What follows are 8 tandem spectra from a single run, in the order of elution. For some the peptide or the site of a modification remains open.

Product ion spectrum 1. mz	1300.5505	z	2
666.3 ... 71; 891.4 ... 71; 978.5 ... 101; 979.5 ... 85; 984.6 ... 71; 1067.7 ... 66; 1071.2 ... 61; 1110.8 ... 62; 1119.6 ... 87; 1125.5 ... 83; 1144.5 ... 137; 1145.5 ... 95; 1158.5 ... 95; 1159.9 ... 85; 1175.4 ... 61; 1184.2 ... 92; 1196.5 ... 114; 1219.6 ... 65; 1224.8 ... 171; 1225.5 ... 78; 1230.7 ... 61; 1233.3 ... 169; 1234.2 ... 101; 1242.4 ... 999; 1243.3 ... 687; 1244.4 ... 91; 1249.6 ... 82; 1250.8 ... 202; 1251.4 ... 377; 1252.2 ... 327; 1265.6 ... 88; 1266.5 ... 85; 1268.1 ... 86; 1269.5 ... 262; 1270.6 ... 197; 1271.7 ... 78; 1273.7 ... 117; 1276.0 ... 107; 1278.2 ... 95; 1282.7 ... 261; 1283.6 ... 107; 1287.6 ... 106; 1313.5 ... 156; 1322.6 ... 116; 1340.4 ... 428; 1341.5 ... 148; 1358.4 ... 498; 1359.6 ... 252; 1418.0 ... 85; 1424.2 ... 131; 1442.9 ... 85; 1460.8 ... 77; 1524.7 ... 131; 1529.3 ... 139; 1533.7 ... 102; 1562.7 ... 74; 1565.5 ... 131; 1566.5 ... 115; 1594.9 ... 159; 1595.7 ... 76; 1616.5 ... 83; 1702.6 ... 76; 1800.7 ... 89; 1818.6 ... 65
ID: EKEPAEGNESSEAPS[+79.9663]PVNAMNSFV
Probability: 90%
Mass error: +3.0 ppm
Intensity explained: 53%
Organism: Mus musculus
Labelled peaks:
666.3 ... 71 b6-H2O; 891.4 ... 71 ?; 978.5 ... 101 y9; 979.5 ... 85 ?; 984.6 ... 71 ?; 1067.7 ... 66 ?; 1071.2 ... 61 b10; 1110.8 ... 62 ?; 1119.6 ... 87 b22-H3PO4++; 1125.5 ... 83 ?; 1144.5 ... 137 y11-H3PO4; 1145.5 ... 95 ?; 1158.5 ... 95 b11; 1159.9 ... 85 ?; 1175.4 ... 61 ?; 1184.2 ... 92 ?; 1196.5 ... 114 ?; 1219.6 ... 65 ?; 1224.8 ... 171 ?; 1225.5 ... 78 y11-NH3; 1230.7 ... 61 ?; 1233.3 ... 169 ?; 1234.2 ... 101 ?; 1242.4 ... 999 y11; 1243.3 ... 687 y11 iso1; 1244.4 ... 91 ?; 1249.6 ... 82 ?; 1250.8 ... 202 ?; 1251.4 ... 377 prec-H3PO4++; 1252.2 ... 327 ?; 1265.6 ... 88 ?; 1266.5 ... 85 ?; 1268.1 ... 86 ?; 1269.5 ... 262 b12-H2O; 1270.6 ... 197 b12-H2O iso1; 1271.7 ... 78 ?; 1273.7 ... 117 ?; 1276.0 ... 107 ?; 1278.2 ... 95 ?; 1282.7 ... 261 ?; 1283.6 ... 107 ?; 1287.6 ... 106 b12; 1313.5 ... 156 y12; 1322.6 ... 116 ?; 1340.4 ... 428 b13-H2O; 1341.5 ... 148 b13-H2O iso1; 1358.4 ... 498 b13; 1359.6 ... 252 b13 iso1; 1418.0 ... 85 ?; 1424.2 ... 131 ?; 1442.9 ... 85 ?; 1460.8 ... 77 ?; 1524.7 ... 131 b15-H3PO4; 1529.3 ... 139 ?; 1533.7 ... 102 ?; 1562.7 ... 74 ?; 1565.5 ... 131 ?; 1566.5 ... 115 ?; 1594.9 ... 159 ?; 1595.7 ... 76 ?; 1616.5 ... 83 y15; 1702.6 ... 76 b16-NH3; 1800.7 ... 89 b17-H2O; 1818.6 ... 65 ?

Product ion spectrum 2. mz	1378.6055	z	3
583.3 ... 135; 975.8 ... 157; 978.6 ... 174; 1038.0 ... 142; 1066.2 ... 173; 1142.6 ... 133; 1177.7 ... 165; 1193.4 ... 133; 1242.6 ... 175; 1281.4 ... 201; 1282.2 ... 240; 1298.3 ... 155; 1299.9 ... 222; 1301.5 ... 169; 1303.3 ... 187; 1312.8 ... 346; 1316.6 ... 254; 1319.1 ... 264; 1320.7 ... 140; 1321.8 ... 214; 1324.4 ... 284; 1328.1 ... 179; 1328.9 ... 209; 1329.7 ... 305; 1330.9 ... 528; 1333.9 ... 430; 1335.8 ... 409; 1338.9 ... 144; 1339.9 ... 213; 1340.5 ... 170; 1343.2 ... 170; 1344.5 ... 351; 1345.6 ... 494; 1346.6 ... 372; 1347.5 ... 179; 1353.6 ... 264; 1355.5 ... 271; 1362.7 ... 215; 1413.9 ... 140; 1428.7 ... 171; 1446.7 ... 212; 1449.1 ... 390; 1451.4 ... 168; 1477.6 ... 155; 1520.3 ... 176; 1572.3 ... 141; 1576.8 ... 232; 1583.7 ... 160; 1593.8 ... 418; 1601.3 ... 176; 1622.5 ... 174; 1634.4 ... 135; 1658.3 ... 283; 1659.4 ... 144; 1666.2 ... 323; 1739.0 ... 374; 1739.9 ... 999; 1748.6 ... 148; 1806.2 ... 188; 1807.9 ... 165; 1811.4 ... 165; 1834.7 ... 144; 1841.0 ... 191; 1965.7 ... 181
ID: unidentified

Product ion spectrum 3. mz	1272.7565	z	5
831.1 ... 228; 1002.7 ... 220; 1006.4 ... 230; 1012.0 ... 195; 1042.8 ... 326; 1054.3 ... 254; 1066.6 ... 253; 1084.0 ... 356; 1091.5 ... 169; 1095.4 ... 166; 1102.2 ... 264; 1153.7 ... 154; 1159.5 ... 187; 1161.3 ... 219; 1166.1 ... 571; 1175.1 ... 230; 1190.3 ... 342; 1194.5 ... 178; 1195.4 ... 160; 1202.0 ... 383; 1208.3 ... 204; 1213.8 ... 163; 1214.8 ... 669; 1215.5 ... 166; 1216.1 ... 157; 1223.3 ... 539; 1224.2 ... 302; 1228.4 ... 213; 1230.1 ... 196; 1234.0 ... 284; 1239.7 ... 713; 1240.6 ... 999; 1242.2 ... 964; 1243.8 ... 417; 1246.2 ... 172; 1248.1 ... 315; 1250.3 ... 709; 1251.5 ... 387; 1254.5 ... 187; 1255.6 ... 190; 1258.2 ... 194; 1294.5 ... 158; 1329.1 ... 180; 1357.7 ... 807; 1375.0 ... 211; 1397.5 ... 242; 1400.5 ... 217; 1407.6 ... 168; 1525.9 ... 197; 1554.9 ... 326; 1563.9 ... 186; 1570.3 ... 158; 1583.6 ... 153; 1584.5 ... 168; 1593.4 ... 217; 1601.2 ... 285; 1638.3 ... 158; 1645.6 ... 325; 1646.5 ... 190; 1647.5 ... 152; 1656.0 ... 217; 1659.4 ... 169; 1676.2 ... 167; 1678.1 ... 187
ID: unknown

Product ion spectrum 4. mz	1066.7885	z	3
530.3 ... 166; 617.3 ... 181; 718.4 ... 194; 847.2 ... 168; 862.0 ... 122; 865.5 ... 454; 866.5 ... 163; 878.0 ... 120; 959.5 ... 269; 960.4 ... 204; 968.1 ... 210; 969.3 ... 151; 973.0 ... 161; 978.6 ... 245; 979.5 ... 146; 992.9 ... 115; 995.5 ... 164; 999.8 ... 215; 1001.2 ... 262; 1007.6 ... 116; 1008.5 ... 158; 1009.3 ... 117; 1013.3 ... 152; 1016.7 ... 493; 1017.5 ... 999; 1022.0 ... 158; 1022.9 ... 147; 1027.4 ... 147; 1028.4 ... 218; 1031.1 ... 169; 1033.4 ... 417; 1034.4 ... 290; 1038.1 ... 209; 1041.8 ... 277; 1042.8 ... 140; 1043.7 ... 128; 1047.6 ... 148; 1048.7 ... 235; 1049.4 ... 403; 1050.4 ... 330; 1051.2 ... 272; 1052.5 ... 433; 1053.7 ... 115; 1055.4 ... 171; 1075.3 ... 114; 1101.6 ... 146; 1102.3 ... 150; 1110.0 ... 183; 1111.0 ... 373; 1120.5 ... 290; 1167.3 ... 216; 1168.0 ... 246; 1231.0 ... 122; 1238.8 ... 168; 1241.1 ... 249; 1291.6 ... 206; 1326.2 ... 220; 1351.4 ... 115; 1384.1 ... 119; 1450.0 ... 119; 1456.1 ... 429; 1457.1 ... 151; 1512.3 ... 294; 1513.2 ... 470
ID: VYQTS[+79.9663]PTDEDEEDDESSAAALFTSELLR
Probability: 60%
Alternative assignments: VY[+79.9663]QTSPTDEDEEDDESSAAALFTSELLR (10%); VYQT[+79.9663]SPTDEDEEDDESSAAALFTSELLR (10%); VYQTSPT[+79.9663]DEDEEDDESSAAALFTSELLR (5%)
The fragments leave the site open.
Organism: Mus musculus
Labelled peaks (first sequence):
530.3 ... 166 y4; 617.3 ... 181 y5; 718.4 ... 194 y6; 847.2 ... 168 ?; 862.0 ... 122 ?; 865.5 ... 454 y7; 866.5 ... 163 y7 iso1; 878.0 ... 120 ?; 959.5 ... 269 ?; 960.4 ... 204 ?; 968.1 ... 210 ?; 969.3 ... 151 ?; 973.0 ... 161 ?; 978.6 ... 245 y8; 979.5 ... 146 y8 iso1; 992.9 ... 115 ?; 995.5 ... 164 b17-H2O++; 999.8 ... 215 ?; 1001.2 ... 262 ?; 1007.6 ... 116 ?; 1008.5 ... 158 ?; 1009.3 ... 117 ?; 1013.3 ... 152 ?; 1016.7 ... 493 ?; 1017.5 ... 999 ?; 1022.0 ... 158 ?; 1022.9 ... 147 ?; 1027.4 ... 147 ?; 1028.4 ... 218 ?; 1031.1 ... 169 ?; 1033.4 ... 417 ?; 1034.4 ... 290 ?; 1038.1 ... 209 ?; 1041.8 ... 277 ?; 1042.8 ... 140 ?; 1043.7 ... 128 ?; 1047.6 ... 148 ?; 1048.7 ... 235 ?; 1049.4 ... 403 y9 or y19++; 1050.4 ... 330 ?; 1051.2 ... 272 ?; 1052.5 ... 433 ?; 1053.7 ... 115 ?; 1055.4 ... 171 ?; 1075.3 ... 114 b19++; 1101.6 ... 146 ?; 1102.3 ... 150 ?; 1110.0 ... 183 ?; 1111.0 ... 373 b20++; 1120.5 ... 290 y10; 1167.3 ... 216 b21++; 1168.0 ... 246 ?; 1231.0 ... 122 ?; 1238.8 ... 168 ?; 1241.1 ... 249 b22++; 1291.6 ... 206 b23++; 1326.2 ... 220 b24-H2O++; 1351.4 ... 115 ?; 1384.1 ... 119 ?; 1450.0 ... 119 ?; 1456.1 ... 429 b26++; 1457.1 ... 151 ?; 1512.3 ... 294 ?; 1513.2 ... 470 ?

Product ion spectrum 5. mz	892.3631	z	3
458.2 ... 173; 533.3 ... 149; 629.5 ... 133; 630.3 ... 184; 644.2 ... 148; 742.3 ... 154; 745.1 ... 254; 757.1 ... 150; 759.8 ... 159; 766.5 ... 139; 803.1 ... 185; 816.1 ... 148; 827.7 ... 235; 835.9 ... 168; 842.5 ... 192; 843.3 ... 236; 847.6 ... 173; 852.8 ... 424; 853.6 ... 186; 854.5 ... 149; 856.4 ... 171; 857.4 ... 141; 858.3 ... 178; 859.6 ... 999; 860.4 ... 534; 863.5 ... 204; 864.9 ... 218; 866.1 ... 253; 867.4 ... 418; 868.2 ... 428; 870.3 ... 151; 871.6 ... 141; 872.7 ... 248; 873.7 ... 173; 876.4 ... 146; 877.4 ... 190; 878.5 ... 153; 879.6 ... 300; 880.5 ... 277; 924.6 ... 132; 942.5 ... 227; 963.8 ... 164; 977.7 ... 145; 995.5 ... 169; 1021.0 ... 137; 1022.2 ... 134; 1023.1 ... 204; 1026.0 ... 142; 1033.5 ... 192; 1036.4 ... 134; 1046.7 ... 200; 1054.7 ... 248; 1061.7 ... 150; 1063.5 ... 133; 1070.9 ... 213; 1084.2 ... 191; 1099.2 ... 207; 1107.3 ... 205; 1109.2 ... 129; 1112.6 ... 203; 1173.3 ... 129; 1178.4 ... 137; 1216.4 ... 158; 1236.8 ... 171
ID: unidentified

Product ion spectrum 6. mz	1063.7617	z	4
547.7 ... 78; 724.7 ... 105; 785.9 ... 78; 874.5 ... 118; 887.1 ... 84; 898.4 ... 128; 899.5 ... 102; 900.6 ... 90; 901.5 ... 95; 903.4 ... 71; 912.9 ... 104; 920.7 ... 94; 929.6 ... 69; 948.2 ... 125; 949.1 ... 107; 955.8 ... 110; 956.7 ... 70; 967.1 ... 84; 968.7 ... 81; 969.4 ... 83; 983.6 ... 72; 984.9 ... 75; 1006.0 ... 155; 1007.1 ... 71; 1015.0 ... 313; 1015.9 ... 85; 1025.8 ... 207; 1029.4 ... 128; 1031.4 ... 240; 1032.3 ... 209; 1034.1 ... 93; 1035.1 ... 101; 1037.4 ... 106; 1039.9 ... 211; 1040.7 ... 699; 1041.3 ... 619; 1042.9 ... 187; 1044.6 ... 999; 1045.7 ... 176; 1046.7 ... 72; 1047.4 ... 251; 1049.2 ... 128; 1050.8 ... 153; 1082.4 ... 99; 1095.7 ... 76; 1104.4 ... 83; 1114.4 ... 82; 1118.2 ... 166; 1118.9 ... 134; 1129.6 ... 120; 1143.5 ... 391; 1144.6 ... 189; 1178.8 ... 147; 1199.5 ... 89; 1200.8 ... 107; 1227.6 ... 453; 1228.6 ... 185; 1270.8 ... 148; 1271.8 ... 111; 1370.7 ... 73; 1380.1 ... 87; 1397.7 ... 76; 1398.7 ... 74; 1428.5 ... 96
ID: none found

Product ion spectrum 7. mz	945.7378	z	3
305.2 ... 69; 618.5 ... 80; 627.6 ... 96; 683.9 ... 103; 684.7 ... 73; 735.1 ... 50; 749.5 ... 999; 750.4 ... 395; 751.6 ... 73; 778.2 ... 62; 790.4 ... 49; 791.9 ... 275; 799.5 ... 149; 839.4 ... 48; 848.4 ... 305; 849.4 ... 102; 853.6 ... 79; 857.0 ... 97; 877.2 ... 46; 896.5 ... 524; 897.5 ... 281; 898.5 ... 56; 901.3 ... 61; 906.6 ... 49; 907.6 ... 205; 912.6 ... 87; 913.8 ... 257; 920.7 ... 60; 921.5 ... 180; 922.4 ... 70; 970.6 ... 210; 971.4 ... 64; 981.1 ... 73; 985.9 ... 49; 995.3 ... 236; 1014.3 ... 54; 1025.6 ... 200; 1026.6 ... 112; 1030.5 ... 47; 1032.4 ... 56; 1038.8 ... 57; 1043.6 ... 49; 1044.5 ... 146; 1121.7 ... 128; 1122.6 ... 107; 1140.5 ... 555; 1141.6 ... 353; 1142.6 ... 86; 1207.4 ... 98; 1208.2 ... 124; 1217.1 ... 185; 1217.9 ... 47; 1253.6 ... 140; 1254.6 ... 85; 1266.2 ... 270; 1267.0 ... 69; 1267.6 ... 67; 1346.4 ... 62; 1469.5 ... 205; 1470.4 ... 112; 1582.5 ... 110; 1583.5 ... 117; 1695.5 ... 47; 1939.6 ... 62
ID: ESETFSDS[+79.9663]S[+79.9663]PIEIIDEFPTFVSAK
Probability: 45%
Alternative assignments: ESETFS[+79.9663]DSS[+79.9663]PIEIIDEFPTFVSAK (20%); ES[+79.9663]ETFSDSS[+79.9663]PIEIIDEFPTFVSAK (10%); ESETFS[+79.9663]DS[+79.9663]SPIEIIDEFPTFVSAK (5%)
The fragments leave the site open.
Labelled peaks (first sequence):
305.2 ... 69 y3; 618.5 ... 80 ?; 627.6 ... 96 y11++; 683.9 ... 103 y12++; 684.7 ... 73 ?; 735.1 ... 50 ?; 749.5 ... 999 y7; 750.4 ... 395 y7 iso1; 751.6 ... 73 ?; 778.2 ... 62 b7-H2O; 790.4 ... 49 ?; 791.9 ... 275 b13++; 799.5 ... 149 b14-H3PO4++; 839.4 ... 48 b14-H2O++; 848.4 ... 305 b14++; 849.4 ... 102 ?; 853.6 ... 79 y15++; 857.0 ... 97 b15-H3PO4++; 877.2 ... 46 ?; 896.5 ... 524 y8; 897.5 ... 281 y8 iso1; 898.5 ... 56 ?; 901.3 ... 61 ?; 906.6 ... 49 ?; 907.6 ... 205 ?; 912.6 ... 87 ?; 913.8 ... 257 ?; 920.7 ... 60 ?; 921.5 ... 180 b16-H3PO4++; 922.4 ... 70 ?; 970.6 ... 210 b16++; 971.4 ... 64 ?; 981.1 ... 73 ?; 985.9 ... 49 ?; 995.3 ... 236 b17-H3PO4++; 1014.3 ... 54 ?; 1025.6 ... 200 y9; 1026.6 ... 112 y9 iso1; 1030.5 ... 47 ?; 1032.4 ... 56 b9-H3PO4; 1038.8 ... 57 ?; 1043.6 ... 49 b18-H3PO4++; 1044.5 ... 146 ?; 1121.7 ... 128 y19++; 1122.6 ... 107 ?; 1140.5 ... 555 y10; 1141.6 ... 353 y10 iso1; 1142.6 ... 86 ?; 1207.4 ... 98 ?; 1208.2 ... 124 ?; 1217.1 ... 185 ?; 1217.9 ... 47 ?; 1253.6 ... 140 y11; 1254.6 ... 85 y11 iso1; 1266.2 ... 270 b21++; 1267.0 ... 69 ?; 1267.6 ... 67 ?; 1346.4 ... 62 ?; 1469.5 ... 205 b12; 1470.4 ... 112 b12 iso1; 1582.5 ... 110 b13; 1583.5 ... 117 b13 iso1; 1695.5 ... 47 ?; 1939.6 ... 62 b16

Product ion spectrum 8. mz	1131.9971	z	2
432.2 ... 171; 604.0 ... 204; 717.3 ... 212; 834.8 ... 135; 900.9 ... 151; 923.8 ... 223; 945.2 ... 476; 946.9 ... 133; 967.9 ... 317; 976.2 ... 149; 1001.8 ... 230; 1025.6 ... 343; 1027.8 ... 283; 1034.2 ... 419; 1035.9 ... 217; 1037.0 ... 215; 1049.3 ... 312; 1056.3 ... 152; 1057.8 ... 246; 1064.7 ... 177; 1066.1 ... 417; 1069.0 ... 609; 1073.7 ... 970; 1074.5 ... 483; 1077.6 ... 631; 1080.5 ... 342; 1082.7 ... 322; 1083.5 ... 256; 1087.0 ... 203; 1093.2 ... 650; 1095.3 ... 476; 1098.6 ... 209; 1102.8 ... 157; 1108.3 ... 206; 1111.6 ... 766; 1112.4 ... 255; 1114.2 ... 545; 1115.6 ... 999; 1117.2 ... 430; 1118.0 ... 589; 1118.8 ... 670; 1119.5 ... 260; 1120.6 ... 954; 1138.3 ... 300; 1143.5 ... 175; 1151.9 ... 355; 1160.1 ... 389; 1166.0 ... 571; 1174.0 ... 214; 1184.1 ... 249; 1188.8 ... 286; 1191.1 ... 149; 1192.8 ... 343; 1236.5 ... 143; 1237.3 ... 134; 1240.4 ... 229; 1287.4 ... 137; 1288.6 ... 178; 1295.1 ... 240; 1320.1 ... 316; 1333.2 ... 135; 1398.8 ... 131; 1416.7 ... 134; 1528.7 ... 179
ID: S[+79.9663]SSS[+79.9663]PELQTLQDILGDLGDK
Probability: 40%
Alternative assignments: SSS[+79.9663]S[+79.9663]PELQTLQDILGDLGDK (15%); SS[+79.9663]SS[+79.9663]PELQTLQDILGDLGDK (10%); S[+79.9663]SS[+79.9663]SPELQTLQDILGDLGDK (10%)
The fragments leave the site open.
Labelled peaks (first sequence):
432.2 ... 171 y4; 604.0 ... 204 ?; 717.3 ... 212 y7 or b6-H2O; 834.8 ... 135 ?; 900.9 ... 151 ?; 923.8 ... 223 ?; 945.2 ... 476 ?; 946.9 ... 133 ?; 967.9 ... 317 ?; 976.2 ... 149 b8; 1001.8 ... 230 ?; 1025.6 ... 343 ?; 1027.8 ... 283 ?; 1034.2 ... 419 ?; 1035.9 ... 217 ?; 1037.0 ... 215 ?; 1049.3 ... 312 ?; 1056.3 ... 152 ?; 1057.8 ... 246 ?; 1064.7 ... 177 ?; 1066.1 ... 417 ?; 1069.0 ... 609 ?; 1073.7 ... 970 y10; 1074.5 ... 483 y10 iso1; 1077.6 ... 631 b9; 1080.5 ... 342 ?; 1082.7 ... 322 prec-H3PO4++; 1083.5 ... 256 ?; 1087.0 ... 203 ?; 1093.2 ... 650 ?; 1095.3 ... 476 ?; 1098.6 ... 209 ?; 1102.8 ... 157 ?; 1108.3 ... 206 ?; 1111.6 ... 766 ?; 1112.4 ... 255 ?; 1114.2 ... 545 ?; 1115.6 ... 999 ?; 1117.2 ... 430 ?; 1118.0 ... 589 ?; 1118.8 ... 670 ?; 1119.5 ... 260 ?; 1120.6 ... 954 ?; 1138.3 ... 300 ?; 1143.5 ... 175 ?; 1151.9 ... 355 ?; 1160.1 ... 389 ?; 1166.0 ... 571 ?; 1174.0 ... 214 ?; 1184.1 ... 249 ?; 1188.8 ... 286 ?; 1191.1 ... 149 ?; 1192.8 ... 343 ?; 1236.5 ... 143 ?; 1237.3 ... 134 ?; 1240.4 ... 229 ?; 1287.4 ... 137 ?; 1288.6 ... 178 ?; 1295.1 ... 240 ?; 1320.1 ... 316 ?; 1333.2 ... 135 ?; 1398.8 ... 131 y13-NH3; 1416.7 ... 134 b12-NH3; 1528.7 ... 179 b13-H2O or y14

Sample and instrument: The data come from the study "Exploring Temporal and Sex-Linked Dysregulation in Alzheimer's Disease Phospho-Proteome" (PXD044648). Sample: Mus musculus. The sample: material: hippocampus; time: 9 months of age; extract: TiO2-enriched phosphopeptides. Proteins were subjected to digestion with trypsin. Spectra from LTQ Orbitrap Elite, fragmentation method CID. Low-resolution MS/MS; allow 0.5 m/z on fragment masses.